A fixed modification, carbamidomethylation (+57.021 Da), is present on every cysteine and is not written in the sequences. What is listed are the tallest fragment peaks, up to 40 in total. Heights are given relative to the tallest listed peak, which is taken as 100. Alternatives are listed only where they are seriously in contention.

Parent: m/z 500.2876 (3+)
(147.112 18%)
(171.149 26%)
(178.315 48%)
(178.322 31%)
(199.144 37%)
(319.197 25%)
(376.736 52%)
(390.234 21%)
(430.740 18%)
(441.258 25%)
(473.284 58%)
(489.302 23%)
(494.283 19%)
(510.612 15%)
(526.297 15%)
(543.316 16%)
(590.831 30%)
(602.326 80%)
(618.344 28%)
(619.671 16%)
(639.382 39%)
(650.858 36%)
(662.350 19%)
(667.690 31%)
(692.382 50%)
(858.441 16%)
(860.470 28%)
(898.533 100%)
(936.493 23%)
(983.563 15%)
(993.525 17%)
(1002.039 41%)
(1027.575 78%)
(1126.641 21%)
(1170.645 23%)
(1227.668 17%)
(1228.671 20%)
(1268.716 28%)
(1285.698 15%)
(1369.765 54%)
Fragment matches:
147.112 → y1 +K
319.197 → y3 +AT
390.234 → y4 +A
489.302 → y5 +V
618.344 → y6 +E
860.470 → y8 +LE
430.740 → y8²⁺
650.858 → y14²⁺
473.284 → z5
602.326 → z6 +E
1170.645 → z12
1227.668 → z13 +G
692.382 → z15²⁺ +VG
199.144 → b2 +VV
526.297 → b7
639.382 → b8 +L
898.533 → c10
1027.575 → c11 +E
1126.641 → c12 +V
1268.716 → c14 +AA
1369.765 → c15 +T
1228.671 → z13+H
1285.698 → z14+H
171.149 → a2
494.283 → parent-H2O³⁺
Interpretation: VVGGAAALLEEVAATK [0.99]
Elemental formula: C66H115N17O22 | Calculated mass: 1497.8403 Da | Mass error: +0.5 ppm | Share of listed intensity explained: 69% | Cleavages seen: 12 of 15 | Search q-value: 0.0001 | Neutral mass: 1497.841 Da | Order not shown by the fragments: L9-E10

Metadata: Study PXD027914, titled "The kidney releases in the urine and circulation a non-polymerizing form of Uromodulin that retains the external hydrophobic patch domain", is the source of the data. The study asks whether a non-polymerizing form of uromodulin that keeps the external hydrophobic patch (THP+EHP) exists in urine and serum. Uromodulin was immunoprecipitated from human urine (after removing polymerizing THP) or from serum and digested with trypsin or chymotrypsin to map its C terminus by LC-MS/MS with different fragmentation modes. Cleaved with trypsin. Fragmented using EThcD.